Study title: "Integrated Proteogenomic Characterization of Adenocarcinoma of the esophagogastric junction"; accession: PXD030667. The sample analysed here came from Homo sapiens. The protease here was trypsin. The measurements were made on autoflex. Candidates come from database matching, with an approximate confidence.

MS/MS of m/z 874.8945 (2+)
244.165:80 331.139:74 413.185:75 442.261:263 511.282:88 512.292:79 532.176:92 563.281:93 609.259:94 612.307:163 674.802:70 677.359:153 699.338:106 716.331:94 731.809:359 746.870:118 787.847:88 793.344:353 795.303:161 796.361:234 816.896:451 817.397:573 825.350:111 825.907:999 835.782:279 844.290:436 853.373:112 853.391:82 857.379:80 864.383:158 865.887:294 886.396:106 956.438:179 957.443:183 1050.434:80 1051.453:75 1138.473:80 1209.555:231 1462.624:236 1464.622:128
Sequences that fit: {"SAKPNNSGEAPSS[Phospho]PTPK": "probable"}
Chemical formula: C69H114N21O30P
Cleavages seen: 8 of 16
Protein match: DNA ligase 3 (LIG3, P49916)
Cleavage: one end was not made by the enzyme
Labelled peaks:
244.17 y2
442.26 y4
511.28 y5-H3PO4
609.26 y5
612.31 b6
699.34 b7
731.81 y14++
746.87 y15-H3PO4++
793.34 y7
825.91 p-H3PO4++
864.38 y8
865.89 p-H2O++
956.44 b10
957.44 b10 isotope
1050.43 y10
1209.56 b13-H3PO4
1462.62 y14